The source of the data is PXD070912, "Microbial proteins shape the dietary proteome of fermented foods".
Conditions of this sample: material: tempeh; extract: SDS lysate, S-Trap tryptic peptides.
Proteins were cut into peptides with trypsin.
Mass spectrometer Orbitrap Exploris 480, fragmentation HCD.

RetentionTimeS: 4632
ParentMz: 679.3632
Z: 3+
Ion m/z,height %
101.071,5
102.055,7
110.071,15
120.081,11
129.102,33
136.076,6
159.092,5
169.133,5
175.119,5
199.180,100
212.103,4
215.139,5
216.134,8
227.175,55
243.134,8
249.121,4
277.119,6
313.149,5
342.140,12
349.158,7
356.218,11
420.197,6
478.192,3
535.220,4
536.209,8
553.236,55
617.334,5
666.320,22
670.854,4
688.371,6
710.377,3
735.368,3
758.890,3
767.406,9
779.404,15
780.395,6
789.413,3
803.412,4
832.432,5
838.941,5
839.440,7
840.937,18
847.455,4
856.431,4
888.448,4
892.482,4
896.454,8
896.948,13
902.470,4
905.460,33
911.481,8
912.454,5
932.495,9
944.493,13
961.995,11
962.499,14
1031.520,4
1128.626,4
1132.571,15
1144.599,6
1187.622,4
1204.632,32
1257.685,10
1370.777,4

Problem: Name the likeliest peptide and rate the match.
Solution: ILEFNSKPNTLLLPNHAD [0.99]

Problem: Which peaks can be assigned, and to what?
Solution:
| m/z | ion |
|---|---|
| 342.14 | y3 |
| 553.24 | y5 |
| 277.12 | y5(2+) |
| 666.32 | y6 |
| 779.40 | y7 |
| 892.48 | y8 |
| 1204.63 | y11 |
| 710.38 | y13(2+) |
| 767.41 | y14(2+) |
| 840.94 | y15(2+) |
| 905.46 | y16(2+) |
| 962.00 | y17(2+) |
| 227.18 | b2 |
| 356.22 | b3 |
| 617.33 | b5 |
| 1144.60 | b10 |
| 1257.69 | b11 |
| 1370.78 | b12 |
| 535.22 | y5-18 |
| 536.21 | y5-17 |
| 758.89 | y14-17(2+) |
| 832.43 | y15-17(2+) |
| 896.45 | y16-18(2+) |
| 896.95 | y16-17(2+) |
| 199.18 | a2 |
| 212.10 | internal PN |
| 215.14 | internal TL |
| 216.13 | internal SK |
| 243.13 | internal LE |
| 313.15 | internal PNT |
| 420.20 | internal PNHA |
| 478.19 | internal EFNS |
| 102.06 | E immonium |
| 110.07 | H immonium |
| 120.08 | F immonium |
| 962.50 | y17(2+) 13C |

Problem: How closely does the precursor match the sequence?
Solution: The calculated m/z comes out at 679.3652, for an error of -3.0 ppm.

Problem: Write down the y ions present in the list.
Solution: y3, y5, y6, y7, y8, y11, y13, y14, y15, y16 and y17.

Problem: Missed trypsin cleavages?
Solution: It has none.

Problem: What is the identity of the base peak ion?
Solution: Peak at m/z 199.180, assigned a2: the first 2 residues (IL), charge 1+, minus CO.